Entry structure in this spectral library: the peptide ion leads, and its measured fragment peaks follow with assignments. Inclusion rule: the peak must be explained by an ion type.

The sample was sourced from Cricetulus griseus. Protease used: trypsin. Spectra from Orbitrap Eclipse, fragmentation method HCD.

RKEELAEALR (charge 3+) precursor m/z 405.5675
[112.09,10] (imm R-NH3)
[158.09,12] (y1-NH3)
[175.12,81] (y1)
[288.20,17] (y2)
[328.69,14] (b5(2+))
[359.24,65] (y3)
[396.23,18] (b3-H2O)
[470.27,16] (y4-H2O)
[471.26,19] (y4-NH3)
[488.28,100] (y4)
[515.29,14] (a4)
[543.29,45] (b4)
[559.32,100] (y5)
[672.40,16] (y6)
Chance of being right: 0.99

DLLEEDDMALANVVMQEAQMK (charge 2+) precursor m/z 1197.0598
[201.12,28] (a2)
[229.12,45] (b2)
[243.13,30] (int LE)
[278.15,18] (y2)
[285.16,9] (int ANV)
[342.20,32] (b3)
[372.18,14] (int LEE)
[406.21,19] (y3)
[471.25,15] (b4)
[477.25,44] (y4)
[487.20,13] (int LEED)
[489.15,16] (int EEDD)
[606.29,32] (y5)
[715.31,12] (b6)
[716.33,13] (y6-H2O)
[734.35,37] (y6)
[830.35,13] (b7)
[865.39,69] (y7)
[964.46,59] (y8)
[1014.41,14] (b9-H2O)
[1032.42,34] (b9)
[1063.52,28] (y9)
[1177.57,74] (y10)
[1248.61,100] (y11)
[1361.69,78] (y12)
[1429.65,15] (b13)
[1432.73,50] (y13)
[1793.82,10] (y16)
[1794.83,14] (y16 M+1)
[1922.88,10] (y17)
Chance of being right: 0.99

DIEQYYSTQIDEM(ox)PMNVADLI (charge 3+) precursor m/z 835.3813
[201.12,100] (a2)
[229.12,70] (b2)
[245.19,27] (y2)
[286.14,9] (int VAD)
[343.14,31] (int PMN)
[358.16,20] (b3)
[392.11,13] (int DEM(ox))
[400.18,18] (int NVAD)
[442.21,11] (int PMNV)
[486.22,34] (b4)
[621.29,12] (a5)
[628.28,70] (int PMNVAD)
[649.28,48] (b5)
[812.35,31] (b6)
[872.46,14] (y8)
[899.38,12] (b7)
[982.41,12] (b8-H2O)
[1000.42,17] (b8)
[1241.57,10] (b10)
[1614.66,9] (b13-H2O)
[1632.68,10] (b13)
Chance of being right: 0.99